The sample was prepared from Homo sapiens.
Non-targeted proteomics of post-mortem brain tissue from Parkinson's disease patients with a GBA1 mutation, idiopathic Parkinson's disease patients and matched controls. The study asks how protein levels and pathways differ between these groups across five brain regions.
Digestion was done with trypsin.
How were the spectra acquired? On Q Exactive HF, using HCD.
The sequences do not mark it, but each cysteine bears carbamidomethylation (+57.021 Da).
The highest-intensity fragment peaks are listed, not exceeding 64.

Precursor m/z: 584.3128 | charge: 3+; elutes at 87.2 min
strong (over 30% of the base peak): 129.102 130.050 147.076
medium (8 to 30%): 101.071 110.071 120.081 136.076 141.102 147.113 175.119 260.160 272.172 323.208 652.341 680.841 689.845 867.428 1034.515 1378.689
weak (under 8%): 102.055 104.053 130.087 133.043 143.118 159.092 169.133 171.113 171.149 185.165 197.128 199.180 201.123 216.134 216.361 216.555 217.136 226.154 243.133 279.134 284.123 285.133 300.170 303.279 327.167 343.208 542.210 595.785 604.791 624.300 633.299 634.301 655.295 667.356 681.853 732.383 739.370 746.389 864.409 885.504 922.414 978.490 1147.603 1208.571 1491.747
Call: ESKPPKPADEEIGIIQ
Conf.: toss-up
Also possible: none
Neutral mass: 1749.917 Da
What each peak is: 101.071 -> imm(Q), 102.055 -> a1, 130.050 -> y1-NH3, 143.118 -> internal-IG-CO, 147.076 -> y1, 171.113 -> internal-IG, 216.134 -> internal-SK, 226.154 -> internal-KP, 243.133 -> y2-NH3, 260.160 -> y2, 284.123 -> internal-PAD, 323.208 -> internal-KPP, 327.167 -> b3-H2O, 542.210 -> internal-PADEE, 595.785 -> b11-H2O++, 604.791 -> b11++, 652.341 -> b12-H2O++, 655.295 -> internal-PADEEI, 680.841 -> b13-H2O++, 689.845 -> b13++, 746.389 -> b14++, 1208.571 -> b11, 1378.689 -> b13, 1491.747 -> b14